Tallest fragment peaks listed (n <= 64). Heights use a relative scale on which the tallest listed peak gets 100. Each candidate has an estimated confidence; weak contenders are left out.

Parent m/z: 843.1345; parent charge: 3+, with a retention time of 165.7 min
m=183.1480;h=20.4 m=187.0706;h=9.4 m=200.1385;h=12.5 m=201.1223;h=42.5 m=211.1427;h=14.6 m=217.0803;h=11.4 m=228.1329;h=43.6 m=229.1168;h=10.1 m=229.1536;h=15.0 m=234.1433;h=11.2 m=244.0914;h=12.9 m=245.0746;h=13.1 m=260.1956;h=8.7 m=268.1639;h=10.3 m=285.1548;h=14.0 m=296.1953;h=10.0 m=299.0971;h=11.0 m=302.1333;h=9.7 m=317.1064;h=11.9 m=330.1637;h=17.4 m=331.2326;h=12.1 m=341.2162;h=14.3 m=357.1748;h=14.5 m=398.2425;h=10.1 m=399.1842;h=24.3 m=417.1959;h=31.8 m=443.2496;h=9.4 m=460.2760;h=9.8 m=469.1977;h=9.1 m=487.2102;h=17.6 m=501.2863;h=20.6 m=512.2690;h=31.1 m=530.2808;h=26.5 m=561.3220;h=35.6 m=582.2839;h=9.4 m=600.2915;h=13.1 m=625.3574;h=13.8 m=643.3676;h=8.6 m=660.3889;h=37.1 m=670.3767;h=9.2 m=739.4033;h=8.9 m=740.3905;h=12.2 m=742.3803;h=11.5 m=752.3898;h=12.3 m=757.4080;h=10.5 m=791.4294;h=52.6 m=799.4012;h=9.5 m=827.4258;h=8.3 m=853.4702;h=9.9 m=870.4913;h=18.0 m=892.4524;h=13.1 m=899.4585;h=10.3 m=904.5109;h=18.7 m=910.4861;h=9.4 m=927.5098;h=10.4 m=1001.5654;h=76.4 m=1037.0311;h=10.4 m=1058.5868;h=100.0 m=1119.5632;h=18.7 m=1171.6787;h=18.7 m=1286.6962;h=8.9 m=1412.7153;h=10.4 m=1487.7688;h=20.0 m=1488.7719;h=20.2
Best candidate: SITDIINIGIGGSDLGPLMVTEALK
Confidence in the match: 0.90
Other candidates: none found
Modifications: none | Elemental formula: C111H191N27O37S | Calculated mass: 2526.3615 Da | Explained intensity: 75% | Bonds covered: 19 of 24 | Order taken from the database: S1-I2, T3-D4, G11-S13, L24-K25
Annotation: 183.15 = internal-PL-28, 200.14 = internal-IN-28, 201.12 = b(2), 211.14 = internal-PL, 217.08 = internal-TD, 228.13 = internal-IN, 229.12 = internal-DI, 260.20 = y(2), 268.16 = internal-LGP, 285.15 = internal-NIG, 302.13 = internal-TEA, 317.11 = internal-GGSD, 330.16 = internal-ITD, 331.23 = y(3), 341.22 = internal-IIN, 399.18 = b(4)-18, 417.20 = b(4), 443.25 = y(4)-17, 460.28 = y(4), 501.29 = y(9)^2, 512.27 = b(5)-18, 530.28 = b(5), 561.32 = y(5), 625.36 = b(6)-18, 643.37 = b(6), 660.39 = y(6), 757.41 = b(7), 791.43 = y(7), 853.47 = b(8)-17, 870.49 = b(8), 904.51 = y(8), 910.49 = b(9)-17, 927.51 = b(9), 1001.57 = y(9), 1058.59 = y(10), 1171.68 = y(11), 1286.70 = y(12), 1487.77 = y(15), 1488.77 = y(15)+i

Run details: Material from Mus musculus was analysed. Digestion of the proteins employed trypsin. Peptides were fragmented with HCD and the spectra were recorded on Q Exactive Plus.